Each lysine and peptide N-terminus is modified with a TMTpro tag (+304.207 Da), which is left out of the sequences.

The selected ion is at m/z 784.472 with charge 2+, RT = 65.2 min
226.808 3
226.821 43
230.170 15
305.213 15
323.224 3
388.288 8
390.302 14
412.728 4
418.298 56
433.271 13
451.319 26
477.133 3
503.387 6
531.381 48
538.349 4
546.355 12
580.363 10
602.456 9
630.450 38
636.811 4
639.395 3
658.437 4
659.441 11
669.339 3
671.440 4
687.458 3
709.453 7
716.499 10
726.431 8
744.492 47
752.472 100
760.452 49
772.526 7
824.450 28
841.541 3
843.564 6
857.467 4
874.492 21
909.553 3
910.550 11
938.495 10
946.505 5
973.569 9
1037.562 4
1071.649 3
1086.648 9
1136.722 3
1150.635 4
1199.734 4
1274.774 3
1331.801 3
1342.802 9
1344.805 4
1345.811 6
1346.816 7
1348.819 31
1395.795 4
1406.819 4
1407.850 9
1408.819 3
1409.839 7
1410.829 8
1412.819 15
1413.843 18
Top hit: LLVNPM[Oxidation]EK
Assignment confidence: 0.99
Other possibilities: none
Modified residues: oxidation on M6; Formula: C58[13C]14H124N12[15N]4O19S; Calculated mass: 1566.9300 Da; Backbone bonds with an ion: 7 of 7; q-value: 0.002; Protein: Uncharacterized protein (Bd2356, Q6MKN2); Location: 246-253
Peaks accounted for:
prec-CH4SO^2 752.472
b1 418.298
y4-CH4SO 760.452
b2 531.381
b4 744.492
b3 630.450
y4 824.450
y1 451.319
y5-CH4SO 874.492
cleaved tag 305.213
a1 390.302
y5 938.495
y2 580.363
a4 716.499
y7-CH4SO 1086.648
a3 602.456
a2 503.387
y6 1037.562
y4^2 412.728
y7 1150.635
b5 841.541
Likely also present: QLILASTSK, charge 2, m/z 785.00; its peaks: y2 538.349, b2 546.355, y3 639.395, b3 659.441, y4 726.431, b4 772.526, b5 843.564, y6 910.550, y8 1136.722

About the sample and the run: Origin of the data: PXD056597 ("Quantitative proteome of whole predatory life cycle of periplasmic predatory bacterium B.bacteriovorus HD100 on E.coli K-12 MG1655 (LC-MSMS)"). The sample derives from Bdellovibrio bacteriovorus HD100. Sample conditions: strain: HD100 and K-12 MG1655; material: cell pellet; genotype: wild type; medium: Ca/HEPES buffer. enzyme=trypsin. The instrument was Orbitrap Fusion Lumos.